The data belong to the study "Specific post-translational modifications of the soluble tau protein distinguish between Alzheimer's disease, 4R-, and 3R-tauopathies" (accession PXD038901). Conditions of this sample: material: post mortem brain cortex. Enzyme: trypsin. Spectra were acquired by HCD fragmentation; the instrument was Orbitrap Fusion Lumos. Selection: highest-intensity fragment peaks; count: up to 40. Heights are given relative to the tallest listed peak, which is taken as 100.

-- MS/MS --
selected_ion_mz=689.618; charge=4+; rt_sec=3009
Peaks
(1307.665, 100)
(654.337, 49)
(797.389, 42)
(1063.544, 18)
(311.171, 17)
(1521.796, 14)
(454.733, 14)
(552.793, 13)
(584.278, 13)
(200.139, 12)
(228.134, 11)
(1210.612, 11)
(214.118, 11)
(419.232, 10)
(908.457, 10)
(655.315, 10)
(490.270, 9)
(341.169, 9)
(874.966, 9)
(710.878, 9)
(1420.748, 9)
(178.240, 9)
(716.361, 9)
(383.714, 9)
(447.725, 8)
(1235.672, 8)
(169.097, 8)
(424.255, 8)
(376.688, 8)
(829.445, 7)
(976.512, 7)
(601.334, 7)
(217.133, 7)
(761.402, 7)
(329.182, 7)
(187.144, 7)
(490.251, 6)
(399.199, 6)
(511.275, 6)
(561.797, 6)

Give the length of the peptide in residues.
The peptide has 24 residues.

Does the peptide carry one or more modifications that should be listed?
Negative.

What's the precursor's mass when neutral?
The expression (m/z − 1.00728) × 4 evaluates to 2754.443 Da.

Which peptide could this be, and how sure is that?
AAAPDRTNPLNITLPFSFIDYYKK - 99%

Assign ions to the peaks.
169.097 -> int AP; 200.139 -> int LN-CO; 214.118 -> b_3; 228.134 -> int LN; 311.171 -> b_4; 329.182 -> int NIT; 399.199 -> b_8++; 447.725 -> b_9++; 584.278 -> int PDRTN; 601.334 -> y_4; 654.337 -> y_10++; 710.878 -> y_11++; 716.361 -> y_5; 761.402 -> y_12++; 797.389 -> b_8; 829.445 -> y_6; 874.966 -> y_14++; 976.512 -> y_7; 1063.544 -> y_8; 1210.612 -> y_9; 1307.665 -> y_10; 1420.748 -> y_11; 1521.796 -> y_12

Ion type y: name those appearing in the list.
y4, y5, y6, y7, y8, y9, y10, y11, y12 and y14.

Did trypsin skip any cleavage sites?
2, C-terminal to R6 and K23.

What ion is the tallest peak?
m/z 1307.665 is y_10: the last 10 residues (PFSFIDYYKK), charge 1+.